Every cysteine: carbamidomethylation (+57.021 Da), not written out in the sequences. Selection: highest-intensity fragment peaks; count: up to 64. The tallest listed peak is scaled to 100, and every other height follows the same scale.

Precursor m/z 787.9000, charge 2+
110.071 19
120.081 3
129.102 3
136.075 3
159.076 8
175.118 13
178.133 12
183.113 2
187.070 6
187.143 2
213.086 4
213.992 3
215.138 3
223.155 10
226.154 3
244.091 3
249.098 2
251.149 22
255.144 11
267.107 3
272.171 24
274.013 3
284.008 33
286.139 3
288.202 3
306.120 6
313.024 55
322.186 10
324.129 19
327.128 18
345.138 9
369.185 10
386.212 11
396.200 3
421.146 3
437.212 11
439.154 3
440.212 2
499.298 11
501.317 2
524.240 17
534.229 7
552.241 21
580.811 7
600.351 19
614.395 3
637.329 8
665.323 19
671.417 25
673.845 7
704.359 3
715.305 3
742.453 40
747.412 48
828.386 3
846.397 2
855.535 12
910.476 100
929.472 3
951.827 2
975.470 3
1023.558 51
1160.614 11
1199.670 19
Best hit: LN(+0.98)GEHLYFTLNPR
Estimated confidence: near certain
Mods: deamidation on N2
Intensity explained: 60%
Source protein: Butyrophilin-like protein 8 (BTNL8, Q6UX41)
Observed mass: 1573.785 Da
Order not fixed by the main ion series: L1-N2, F8-T9
Peak identities: 110.071 (H immonium), 120.081 (F immonium), 136.075 (Y immonium), 159.076 (int(GE-CO)), 175.118 (y1), 187.070 (int(GE)), 187.143 (int(TL-CO)), 215.138 (int(TL)), 223.155 (int(HL-CO)), 249.098 (int(EH-H2O)), 251.149 (int(HL)), 255.144 (y2-NH3), 267.107 (int(EH)), 272.171 (y2), 286.139 (b3), 306.120 (int(GEH-H2O)), 324.129 (int(GEH)), 369.185 (y3-NH3), 386.212 (y3), 437.212 (int(GEHL)), 439.154 (int(N(+0.98)GEH)), 499.298 (y4), 534.229 (b5-H2O), 552.241 (b5), 580.811 (y9++), 637.329 (a6), 665.323 (b6), 673.845 (y11++), 747.412 (y6), 828.386 (b7), 910.476 (y7), 1023.558 (y8), 1160.614 (y9)

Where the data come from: The sample was sourced from Homo sapiens. Cleaved with trypsin. Fragmentation by HCD.